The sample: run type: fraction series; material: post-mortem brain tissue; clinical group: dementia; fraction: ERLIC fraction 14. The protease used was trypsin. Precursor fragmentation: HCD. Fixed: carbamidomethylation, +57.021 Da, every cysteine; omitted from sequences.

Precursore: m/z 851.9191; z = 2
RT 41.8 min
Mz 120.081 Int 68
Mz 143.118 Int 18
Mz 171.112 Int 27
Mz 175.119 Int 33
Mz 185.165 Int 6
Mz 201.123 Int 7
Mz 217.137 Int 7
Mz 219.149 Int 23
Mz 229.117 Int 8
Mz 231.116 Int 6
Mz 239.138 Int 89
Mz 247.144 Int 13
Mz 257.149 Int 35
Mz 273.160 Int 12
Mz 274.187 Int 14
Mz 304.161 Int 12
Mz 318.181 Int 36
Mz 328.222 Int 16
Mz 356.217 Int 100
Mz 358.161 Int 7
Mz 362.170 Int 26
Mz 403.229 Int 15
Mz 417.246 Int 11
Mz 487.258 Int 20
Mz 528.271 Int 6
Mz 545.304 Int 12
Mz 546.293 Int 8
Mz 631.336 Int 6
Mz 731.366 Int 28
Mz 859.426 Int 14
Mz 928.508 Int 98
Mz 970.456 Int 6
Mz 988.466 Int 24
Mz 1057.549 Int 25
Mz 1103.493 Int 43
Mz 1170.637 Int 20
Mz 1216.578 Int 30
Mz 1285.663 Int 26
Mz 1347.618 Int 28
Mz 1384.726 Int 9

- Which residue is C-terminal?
  Arginine, symbol R.

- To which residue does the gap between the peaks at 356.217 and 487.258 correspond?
  The step is 131.041; methionine (M) has residue mass 131.040 and matches it.

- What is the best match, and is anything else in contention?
  (+42.01)-TLVMLDEQGEQLER [99%]

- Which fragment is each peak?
  175.119,y1
201.123,internal LD-CO
229.117,internal LD
231.116,internal VM
239.138,b2-H2O
257.149,b2
304.161,y2
328.222,a3
356.217,b3
358.161,internal LDE
417.246,y3
487.258,b4
545.304,y4
731.366,y6
859.426,y7
970.456,y8-H2O
988.466,y8
1103.493,y9
1216.578,y10
1347.618,y11

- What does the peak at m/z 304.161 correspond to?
  The annotation at m/z 304.161 is y2, which stands for the last 2 residues (ER), charge 1+.

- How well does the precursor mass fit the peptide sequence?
  The expected m/z is 851.9195, making the error -0.4 ppm.

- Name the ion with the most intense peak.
  The peak at m/z 356.217 is the ion b3, which here means the first 3 residues (TLV), charge 1+.

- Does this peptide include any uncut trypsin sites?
  Zero missed sites.